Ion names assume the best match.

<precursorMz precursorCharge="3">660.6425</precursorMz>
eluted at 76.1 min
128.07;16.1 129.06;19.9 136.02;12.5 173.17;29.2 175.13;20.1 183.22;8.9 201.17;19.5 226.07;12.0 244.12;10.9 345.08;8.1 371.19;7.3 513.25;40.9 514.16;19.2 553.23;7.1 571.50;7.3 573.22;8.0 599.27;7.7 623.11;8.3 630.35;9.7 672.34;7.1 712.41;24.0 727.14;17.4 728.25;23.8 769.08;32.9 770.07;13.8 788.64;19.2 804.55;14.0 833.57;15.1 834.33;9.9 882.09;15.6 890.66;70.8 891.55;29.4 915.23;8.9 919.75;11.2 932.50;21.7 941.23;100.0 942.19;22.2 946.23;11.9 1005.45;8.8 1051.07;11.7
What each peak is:
175.13,y1 +R
226.07,y3(2+) +FE
727.14,y5 +EF
1005.45,y7 +YD
712.41,y10(2+) +FRD
769.08,y11(2+) +I
513.25,y11(3+)
833.57,y12(2+) +E
890.66,y13(2+) +N
941.23,y14(2+) +T
201.17,b2 +VT
183.22,b2-H2O
173.17,a2
136.02,Imm-Y
Candidate peptides:
* VTNEIFRDYDEFFER	99%
Chemical formula: C90H126N22O29
Share of listed intensity explained: 54%
Stretches of unproven order: F6-D8, Y9-D10, E11-F12, F13-E14

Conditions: The sample material stems from Xenopus laevis. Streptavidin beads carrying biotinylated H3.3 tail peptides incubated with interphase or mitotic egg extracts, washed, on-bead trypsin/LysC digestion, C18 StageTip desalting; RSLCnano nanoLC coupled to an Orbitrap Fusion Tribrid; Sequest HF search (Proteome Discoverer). Conditions of this sample: material: egg extract; extract: biotinylated H3.3 N-terminal tail peptide pull-down, streptavidin beads. Proteins were subjected to digestion with trypsin. Fragmentation was done with HCD. Fragment tolerance: 0.5 m/z.